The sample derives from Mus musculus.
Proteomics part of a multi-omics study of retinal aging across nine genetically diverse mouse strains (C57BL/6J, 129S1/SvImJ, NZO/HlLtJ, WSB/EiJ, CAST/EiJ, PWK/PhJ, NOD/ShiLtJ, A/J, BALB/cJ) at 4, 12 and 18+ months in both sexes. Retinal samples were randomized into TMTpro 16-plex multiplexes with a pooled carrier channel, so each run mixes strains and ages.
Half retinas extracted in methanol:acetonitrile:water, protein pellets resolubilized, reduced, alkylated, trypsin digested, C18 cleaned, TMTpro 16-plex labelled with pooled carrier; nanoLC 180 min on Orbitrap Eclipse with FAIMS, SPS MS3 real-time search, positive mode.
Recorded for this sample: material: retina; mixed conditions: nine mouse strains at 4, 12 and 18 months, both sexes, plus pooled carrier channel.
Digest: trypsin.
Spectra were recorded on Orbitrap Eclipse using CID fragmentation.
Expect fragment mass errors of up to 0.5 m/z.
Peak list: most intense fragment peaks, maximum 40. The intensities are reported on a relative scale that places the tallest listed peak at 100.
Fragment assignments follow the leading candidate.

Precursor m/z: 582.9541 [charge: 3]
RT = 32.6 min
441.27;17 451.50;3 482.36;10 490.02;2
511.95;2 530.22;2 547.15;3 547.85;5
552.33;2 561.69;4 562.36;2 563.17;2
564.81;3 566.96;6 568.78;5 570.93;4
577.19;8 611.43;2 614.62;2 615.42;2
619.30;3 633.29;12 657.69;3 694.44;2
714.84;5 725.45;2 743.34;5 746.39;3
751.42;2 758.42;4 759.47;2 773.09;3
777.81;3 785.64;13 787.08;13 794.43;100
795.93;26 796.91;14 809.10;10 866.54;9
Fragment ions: 482.36 (y4), 725.45 (y6 +NE), 441.27 (y7 2+ +R), 694.44 (b4), 866.54 (b6 +GD), 633.29 (b9 2+ +RNE), 787.08 (b12 2+ +YGS), 577.19 (parent-H2O 3+)
Shortlist:
1) [TMTpro]-QGGFGDRNEYGSR (99%)
Mods: a TMTpro tag on the N-terminus; Precursor error: -0.1 ppm; Share of listed intensity explained: 23%; Cleavages seen: 5 of 12; Protein match: Far upstream element-binding protein 2 (Khsrp, Q3U0V1); Residues: 309-321; Protein's organism: Mus musculus; Precursor neutral mass: 1745.840 Da; Peptide ends: one end was not made by the enzyme